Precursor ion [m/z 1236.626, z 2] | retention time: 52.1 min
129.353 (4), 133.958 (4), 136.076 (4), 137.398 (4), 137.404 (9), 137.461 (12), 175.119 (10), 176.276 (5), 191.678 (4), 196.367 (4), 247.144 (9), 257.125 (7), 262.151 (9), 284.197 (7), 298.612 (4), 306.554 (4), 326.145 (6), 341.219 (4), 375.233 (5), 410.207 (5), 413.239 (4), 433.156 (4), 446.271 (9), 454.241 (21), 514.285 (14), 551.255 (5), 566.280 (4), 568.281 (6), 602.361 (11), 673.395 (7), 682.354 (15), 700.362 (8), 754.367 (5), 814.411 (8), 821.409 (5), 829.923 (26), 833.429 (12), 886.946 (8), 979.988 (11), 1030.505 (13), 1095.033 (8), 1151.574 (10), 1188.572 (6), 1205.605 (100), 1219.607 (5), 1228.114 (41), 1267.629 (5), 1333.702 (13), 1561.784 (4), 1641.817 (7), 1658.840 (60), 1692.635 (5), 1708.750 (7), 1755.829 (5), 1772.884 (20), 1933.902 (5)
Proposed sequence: GLIETWNPNNKPFQC[+57.0215]AGVALSR, confident
PTMs: carbamidomethylation on C15; Chemical formula: C109H170N32O32S; Backbone bonds with an ion: 16 of 21; Taxon: Glycine max; Measured neutral mass: 2471.237 Da; Cleavage: one end was not made by the enzyme
Fragment ions: y1 = 175.119 | y2 = 262.151 | y3 = 375.233 | y4 = 446.271 | y6 = 602.361 | y7 = 673.395 | y8 = 833.429 | y11 = 1205.605 | y12 = 1333.702 | y14 = 1561.784 | y15 = 1658.840 | y15++ = 829.923 | y16 = 1772.884 | y16++ = 886.946 | y17++ = 979.988 | y18++ = 1030.505 | y19++ = 1095.033 | y20++ = 1151.574 | b3 = 284.197 | b4 = 413.239 | b5 = 514.285 | b6 = 700.362 | b7 = 814.411 | b11 = 1267.629 | y11-NH3 = 1188.572 | y15-NH3 = 1641.817 | y15-NH3++ = 821.409 | b6-H2O = 682.354 | parent-NH3++ = 1228.114 | NPN internal = 326.145 | GVAL internal = 341.219 | PNNK internal = 454.241

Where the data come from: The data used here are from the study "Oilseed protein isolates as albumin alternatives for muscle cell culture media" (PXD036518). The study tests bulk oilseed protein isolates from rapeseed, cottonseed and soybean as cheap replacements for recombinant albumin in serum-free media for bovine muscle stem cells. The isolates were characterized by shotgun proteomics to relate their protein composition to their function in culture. The sample: organism: Glycine max; material: soybean protein isolate; extract: alkaline extraction, acid precipitation, soluble at pH 7.2, ultrafiltration 3 kDa. Proteolysis was carried out with trypsin. Spectra from Orbitrap Exploris 480, fragmentation method HCD.